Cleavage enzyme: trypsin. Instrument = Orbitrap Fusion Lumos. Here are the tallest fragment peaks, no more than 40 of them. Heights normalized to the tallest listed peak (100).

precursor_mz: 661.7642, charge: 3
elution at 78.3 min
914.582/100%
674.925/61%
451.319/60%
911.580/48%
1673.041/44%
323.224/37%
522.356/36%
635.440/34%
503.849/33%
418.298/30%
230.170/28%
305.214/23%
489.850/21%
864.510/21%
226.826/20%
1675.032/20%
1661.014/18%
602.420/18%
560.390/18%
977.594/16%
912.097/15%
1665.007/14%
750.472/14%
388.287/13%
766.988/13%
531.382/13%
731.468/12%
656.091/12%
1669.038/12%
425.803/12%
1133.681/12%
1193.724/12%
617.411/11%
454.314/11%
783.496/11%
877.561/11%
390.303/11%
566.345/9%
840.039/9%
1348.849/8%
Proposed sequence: [+304.2071]-LK[+304.2071]GVLNDLAK[+304.2071]
Confidence in the match: very high, 99%
Modified residues: a TMTpro tag on the N-terminus, a TMTpro tag on K2 and a TMTpro tag on K10 | Theoretical neutral mass: 1982.2710 Da | Error: -0.1 ppm | Bond coverage: 9 of 9 | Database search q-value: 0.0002 | Precursor neutral mass: 1982.271 Da | Order not fixed by the main ion series: none
Matched peaks:
451.32  y1
522.36  y2
635.44  y3
750.47  y4
864.51  y5
977.59  y6
1133.68  y8
783.50  y9²⁺
418.30  b1
425.80  b2²⁺
454.31  b3²⁺
503.85  b4²⁺
560.39  b5²⁺
617.41  b6²⁺
1348.85  b7
674.93  b7²⁺
731.47  b8²⁺
766.99  b9²⁺
390.30  a1
656.09  prec-NH3³⁺
305.21  whole tag